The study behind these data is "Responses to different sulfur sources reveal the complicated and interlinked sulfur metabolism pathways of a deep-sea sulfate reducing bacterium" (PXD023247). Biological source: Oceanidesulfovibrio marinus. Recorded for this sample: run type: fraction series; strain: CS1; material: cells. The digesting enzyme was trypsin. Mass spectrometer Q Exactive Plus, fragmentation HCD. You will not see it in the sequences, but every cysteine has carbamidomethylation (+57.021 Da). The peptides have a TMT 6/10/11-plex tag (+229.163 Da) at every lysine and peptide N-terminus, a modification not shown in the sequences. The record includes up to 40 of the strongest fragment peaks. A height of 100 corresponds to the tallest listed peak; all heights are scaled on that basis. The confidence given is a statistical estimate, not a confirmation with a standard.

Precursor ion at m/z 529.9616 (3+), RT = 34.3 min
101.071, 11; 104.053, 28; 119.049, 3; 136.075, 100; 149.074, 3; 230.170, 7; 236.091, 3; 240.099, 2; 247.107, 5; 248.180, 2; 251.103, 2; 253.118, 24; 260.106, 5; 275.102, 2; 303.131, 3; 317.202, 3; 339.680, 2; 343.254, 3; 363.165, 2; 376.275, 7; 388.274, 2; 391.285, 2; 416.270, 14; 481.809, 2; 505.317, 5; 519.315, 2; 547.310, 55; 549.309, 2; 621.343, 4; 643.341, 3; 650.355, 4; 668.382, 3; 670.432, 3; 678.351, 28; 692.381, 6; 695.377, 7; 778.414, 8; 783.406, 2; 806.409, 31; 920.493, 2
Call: YVEAIDYEK - 0.99
Modifications: only the fixed ones
Formula: C68[13C]8H116N12[15N]2O22
Matched intensity: 34%
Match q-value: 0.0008
Neutral mass: 1586.863 Da
Order not shown by the fragments: Y1-E3
Peak labels:
101.071, 11 ?; 104.053, 28 ?; 119.049, 3 ?; 136.075, 100 Imm-Y; 149.074, 3 ?; 230.170, 7 intact tag; 236.091, 3 ?; 240.099, 2 ?; 247.107, 5 ?; 248.180, 2 ?; 251.103, 2 ?; 253.118, 24 ?; 260.106, 5 ?; 275.102, 2 ?; 303.131, 3 ?; 317.202, 3 ?; 339.680, 2 ?; 343.254, 3 ?; 363.165, 2 ?; 376.275, 7 y1; 388.274, 2 ?; 391.285, 2 ?; 416.270, 14 ?; 481.809, 2 ?; 505.317, 5 y2; 519.315, 2 ?; 547.310, 55 ?; 549.309, 2 ?; 621.343, 4 b3; 643.341, 3 ?; 650.355, 4 ?; 668.382, 3 y3; 670.432, 3 ?; 678.351, 28 ?; 692.381, 6 b4; 695.377, 7 ?; 778.414, 8 ?; 783.406, 2 y4; 806.409, 31 ?; 920.493, 2 b6